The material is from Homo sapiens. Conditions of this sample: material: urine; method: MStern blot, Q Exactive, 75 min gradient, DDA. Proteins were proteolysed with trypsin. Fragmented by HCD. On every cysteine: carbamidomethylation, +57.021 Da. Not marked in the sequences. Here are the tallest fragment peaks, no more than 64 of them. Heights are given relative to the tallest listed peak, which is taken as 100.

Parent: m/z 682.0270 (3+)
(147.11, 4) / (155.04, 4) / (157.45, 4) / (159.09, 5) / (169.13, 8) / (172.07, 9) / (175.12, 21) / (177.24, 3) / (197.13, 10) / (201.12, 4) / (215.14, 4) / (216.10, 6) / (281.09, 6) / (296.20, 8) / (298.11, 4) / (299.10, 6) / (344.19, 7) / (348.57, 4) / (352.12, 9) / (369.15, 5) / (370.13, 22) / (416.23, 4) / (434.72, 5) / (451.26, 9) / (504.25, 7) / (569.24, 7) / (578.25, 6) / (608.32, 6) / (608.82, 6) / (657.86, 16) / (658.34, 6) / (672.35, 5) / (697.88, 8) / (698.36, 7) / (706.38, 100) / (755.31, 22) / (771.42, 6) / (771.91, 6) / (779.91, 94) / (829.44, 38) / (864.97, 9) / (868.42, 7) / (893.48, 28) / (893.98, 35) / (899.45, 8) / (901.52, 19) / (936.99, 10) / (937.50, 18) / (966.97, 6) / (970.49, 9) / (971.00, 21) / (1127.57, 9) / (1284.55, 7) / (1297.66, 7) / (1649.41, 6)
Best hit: NGSGAVFPVAGADVQTLRER (very strong, 99%)
Modified residues: none
Precursor mass error: +4.6 ppm
From protein: Sulfhydryl oxidase 1 (QSOX1, O00391)
Position in protein: 130-149
Precursor neutral mass: 2043.059 Da
Stretches of unproven order: N1-G2, A10-D13, V14-E19
Annotation:
155.04	b2-NH3+
169.13	int(PV-CO)
172.07	b2+
175.12	y1+
197.13	int(PV)
215.14	int(TL)
216.10	int(SGA)
298.11	b4-H2O+
299.10	b4-NH3+
344.19	int(VFP)
369.15	b5-H2O+
370.13	b5-NH3+
451.26	y7++
608.32	y11++
608.82	y11++ isotope
657.86	y12++
697.88	y13-NH3++
706.38	y13++
771.42	y14-NH3++
779.91	y14++
829.44	y15++
864.97	y16++
893.48	y17++
893.98	y17++ isotope
901.52	y7+
936.99	y18++
937.50	y18++ isotope
1127.57	y10-NH3+